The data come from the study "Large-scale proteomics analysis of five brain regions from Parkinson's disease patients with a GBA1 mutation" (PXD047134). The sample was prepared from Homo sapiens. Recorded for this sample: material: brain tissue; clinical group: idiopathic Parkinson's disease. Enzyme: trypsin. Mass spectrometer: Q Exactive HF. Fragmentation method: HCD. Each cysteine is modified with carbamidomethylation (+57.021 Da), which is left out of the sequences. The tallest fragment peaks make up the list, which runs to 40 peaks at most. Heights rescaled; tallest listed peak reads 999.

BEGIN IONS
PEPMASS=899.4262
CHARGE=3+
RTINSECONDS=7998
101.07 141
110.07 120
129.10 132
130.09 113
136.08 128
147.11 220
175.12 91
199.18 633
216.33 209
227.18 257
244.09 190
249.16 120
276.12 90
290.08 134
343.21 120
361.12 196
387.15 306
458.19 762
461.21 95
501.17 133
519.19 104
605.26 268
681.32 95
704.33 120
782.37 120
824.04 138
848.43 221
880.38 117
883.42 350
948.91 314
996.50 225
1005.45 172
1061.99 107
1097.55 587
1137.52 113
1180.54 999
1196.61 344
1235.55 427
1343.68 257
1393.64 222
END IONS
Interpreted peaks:
mz,ion
199.18,a2
1235.55,y21^2
948.91,y16^2
227.18,b2
848.43,y7
147.11,y1
1005.45,y17^2
101.07,immonium Q
824.04,y21^3
129.10,y1-18
136.08,immonium Y
110.07,immonium H
880.38,y15^2
1137.52,y10
130.09,y1-17
1061.99,y18^2
461.21,int(LSEM)
Top candidate: LLSEMLLHYSQEDSSDGDRELMK, very likely
Modifications: none | Precursor mass error: +3.6 ppm | Intensity explained: 36% | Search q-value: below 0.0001 | Protein: ADP-ribosylation factor-binding protein GGA3 (GGA3, Q9NZ52) | Position in protein: 227-249 | Protein's organism: Homo sapiens | Stretches of unproven order: S3-M5, Y9-D13, S14-D16, G17-M22